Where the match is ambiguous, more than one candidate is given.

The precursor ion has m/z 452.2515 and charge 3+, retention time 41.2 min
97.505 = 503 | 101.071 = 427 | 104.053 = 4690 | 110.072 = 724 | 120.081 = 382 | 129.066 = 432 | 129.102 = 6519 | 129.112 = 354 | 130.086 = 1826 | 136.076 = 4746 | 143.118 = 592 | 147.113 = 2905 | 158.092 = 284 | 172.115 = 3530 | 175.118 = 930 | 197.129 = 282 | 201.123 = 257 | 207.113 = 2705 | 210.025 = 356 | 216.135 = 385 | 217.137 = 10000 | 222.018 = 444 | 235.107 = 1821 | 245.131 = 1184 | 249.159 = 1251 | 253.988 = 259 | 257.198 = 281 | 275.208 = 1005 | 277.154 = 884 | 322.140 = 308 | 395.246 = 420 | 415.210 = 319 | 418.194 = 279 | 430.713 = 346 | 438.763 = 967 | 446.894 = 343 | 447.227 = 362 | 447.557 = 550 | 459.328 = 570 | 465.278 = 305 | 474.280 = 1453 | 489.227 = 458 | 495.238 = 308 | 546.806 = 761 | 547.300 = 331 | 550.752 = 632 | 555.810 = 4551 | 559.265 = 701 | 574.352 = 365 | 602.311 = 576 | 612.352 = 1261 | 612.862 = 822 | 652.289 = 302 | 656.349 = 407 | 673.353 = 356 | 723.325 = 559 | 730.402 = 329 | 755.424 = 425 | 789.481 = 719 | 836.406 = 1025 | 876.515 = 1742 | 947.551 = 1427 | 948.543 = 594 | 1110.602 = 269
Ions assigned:
* 147.113 = y1 +K
* 275.208 = y2 +K
* 459.328 = y4 +AI
* 574.352 = y5 +D
* 789.481 = y7 +SK
* 395.246 = y7++
* 876.515 = y8 +S
* 438.763 = y8++
* 947.551 = y9 +A
* 474.280 = y9++
* 555.810 = y10++ +Y
* 612.352 = y11++ +I
* 245.131 = b2 +MI
* 129.102 = y1-H2O
* 130.086 = y1-NH3
* 257.198 = y2-H2O
* 465.278 = y9-H2O++
* 546.806 = y10-H2O++
* 547.300 = y10-NH3++
* 217.137 = a2
* 207.113 = int YA-CO
* 216.135 = int SK
* 235.107 = int YA
* 249.159 = int IY-CO
* 277.154 = int IY
* 322.140 = int YAS
* 418.194 = int SSKD
* 104.053 = immonium M
* 136.076 = immonium Y
Putative IDs: {"MIYASSKDAIKK": "99%"}
Mods: none
Formula: C60H103N15O18S
Precursor error: +0.0 ppm

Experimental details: The study's record names Homo sapiens and Mus musculus. Digestion: trypsin. Note that the instrument was Q Exactive.